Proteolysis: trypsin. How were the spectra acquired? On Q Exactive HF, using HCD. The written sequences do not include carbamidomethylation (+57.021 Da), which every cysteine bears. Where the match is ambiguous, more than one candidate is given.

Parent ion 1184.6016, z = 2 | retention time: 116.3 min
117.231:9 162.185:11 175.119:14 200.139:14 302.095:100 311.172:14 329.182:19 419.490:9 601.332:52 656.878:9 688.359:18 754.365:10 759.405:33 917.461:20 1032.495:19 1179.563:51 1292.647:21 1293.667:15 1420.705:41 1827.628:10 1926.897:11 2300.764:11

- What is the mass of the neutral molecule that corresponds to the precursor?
  Applying (m/z − 1.00728) × 2 yields 2367.189 Da.

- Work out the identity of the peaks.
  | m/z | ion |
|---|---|
| 175.119 | y1 |
| 601.332 | y5 |
| 688.359 | y6 |
| 759.405 | y7 |
| 917.461 | y9 |
| 1032.495 | y10 |
| 1179.563 | y11 |
| 1292.647 | y12 |
| 1420.705 | y13 |
| 329.182 | b3 |
| 311.172 | b3-H2O |
| 200.139 | a2 |

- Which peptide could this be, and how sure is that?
  LNTIYETLQLFDGTASPTVER
Certainty: 0.99

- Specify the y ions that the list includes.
  y1, y5, y6, y7, y9, y10, y11, y12 and y13.

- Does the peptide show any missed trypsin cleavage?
  No missed sites.